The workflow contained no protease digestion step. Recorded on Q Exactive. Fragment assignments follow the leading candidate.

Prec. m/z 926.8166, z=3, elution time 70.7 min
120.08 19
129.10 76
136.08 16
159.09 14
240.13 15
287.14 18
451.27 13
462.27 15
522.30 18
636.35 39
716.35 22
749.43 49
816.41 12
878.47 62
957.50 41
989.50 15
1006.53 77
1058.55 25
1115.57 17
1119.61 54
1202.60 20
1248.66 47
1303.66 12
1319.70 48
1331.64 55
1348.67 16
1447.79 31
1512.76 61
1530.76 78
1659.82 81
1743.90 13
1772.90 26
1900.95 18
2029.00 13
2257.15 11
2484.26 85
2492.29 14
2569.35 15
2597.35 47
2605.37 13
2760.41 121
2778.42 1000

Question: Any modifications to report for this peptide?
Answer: Yes, this peptide carries acetylation on the N-terminus.

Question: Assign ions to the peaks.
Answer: 451.27: y3 +RLY, 522.30: y4 +A, 636.35: y5 +N, 749.43: y6 +L, 878.47: y7 +E, 1006.53: y8 +Q, 1119.61: y9 +L, 1248.66: y10 +E, 1319.70: y11 +A, 1447.79: y12 +K, 2492.29: y21, 2605.37: y22 +L, 287.14: b2 +(ac)-ML, 716.35: b5 +SWR, 957.50: b7 +LQ, 1058.55: b8 +T, 1115.57: b9 +G, 1202.60: b10 +S, 1331.64: b11 +E, 1659.82: b14 +KAE, 1772.90: b15 +L, 1900.95: b16 +Q, 2257.15: b19 +ELN, 2484.26: b21 +AR, 2597.35: b22 +L, 989.50: y8-NH3, 1512.76: b13-H2O, 2569.35: a22, 2778.42: parent, 136.08: Y immonium, 159.09: W immonium

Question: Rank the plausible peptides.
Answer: (ac)-MLSWRLQTGSEKAELQELNARLY
Confidence: confident

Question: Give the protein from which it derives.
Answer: Synemin (Synm, Q70IV5), residues 1 to 23.